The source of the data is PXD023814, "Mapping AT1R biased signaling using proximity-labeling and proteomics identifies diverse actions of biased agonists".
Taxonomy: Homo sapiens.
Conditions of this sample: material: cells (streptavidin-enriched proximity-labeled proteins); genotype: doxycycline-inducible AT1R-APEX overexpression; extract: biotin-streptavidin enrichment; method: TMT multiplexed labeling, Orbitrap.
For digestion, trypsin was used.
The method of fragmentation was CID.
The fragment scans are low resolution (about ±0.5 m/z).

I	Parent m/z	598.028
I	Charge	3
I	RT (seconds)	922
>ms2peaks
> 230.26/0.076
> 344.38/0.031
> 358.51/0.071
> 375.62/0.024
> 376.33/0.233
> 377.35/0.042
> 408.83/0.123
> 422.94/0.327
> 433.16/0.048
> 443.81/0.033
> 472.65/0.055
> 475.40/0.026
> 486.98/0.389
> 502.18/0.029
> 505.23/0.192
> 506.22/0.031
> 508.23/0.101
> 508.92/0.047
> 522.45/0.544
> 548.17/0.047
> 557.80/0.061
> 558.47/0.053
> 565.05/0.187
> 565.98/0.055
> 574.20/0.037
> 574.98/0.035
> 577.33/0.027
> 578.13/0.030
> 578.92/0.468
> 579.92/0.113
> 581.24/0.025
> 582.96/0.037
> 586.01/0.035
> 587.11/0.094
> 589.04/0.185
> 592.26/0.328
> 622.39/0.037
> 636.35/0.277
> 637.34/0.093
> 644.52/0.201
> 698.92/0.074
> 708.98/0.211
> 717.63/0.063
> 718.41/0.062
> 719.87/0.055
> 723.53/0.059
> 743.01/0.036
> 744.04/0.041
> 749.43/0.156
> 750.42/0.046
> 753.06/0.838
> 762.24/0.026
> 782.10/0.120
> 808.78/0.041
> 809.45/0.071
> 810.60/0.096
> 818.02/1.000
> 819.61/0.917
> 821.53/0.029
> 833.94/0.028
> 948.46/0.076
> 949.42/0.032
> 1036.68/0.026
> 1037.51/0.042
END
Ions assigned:
- y1, 376.33
- y2, 505.23
- y3, 636.35
- y4, 749.43
- y6, 948.46
- b3^2, 422.94
- b4^2, 486.98
- b5^2, 522.45
- b6^2, 578.92
- b7^2, 644.52
- b8^2, 708.98
- precursor-H2O^3, 592.26
- y1+i, 377.35
- y2+i, 506.22
- y3+i, 637.34
- y4+i, 750.42
- y6+i, 949.42
Proposed sequence: [+229.1629]-K[+229.1629]QEQALMEK[+229.1629]
Reliability: 0.99
Alternatives: nothing close
Mods: a TMT 6/10/11-plex tag on the N-terminus, a TMT 6/10/11-plex tag on K1 and a TMT 6/10/11-plex tag on K9
Molecular formula: C70[13C]12H141N16[15N]3O22S
Calculated monoisotopic mass: 1791.0533 Da
Backbone bonds with an ion: 6 of 8
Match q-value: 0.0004
Protein match: Formin-like protein 2 (FMNL2, Q96PY5)
Organism: Homo sapiens
Measured neutral mass: 1791.062 Da
Order not shown by the fragments: K1-E3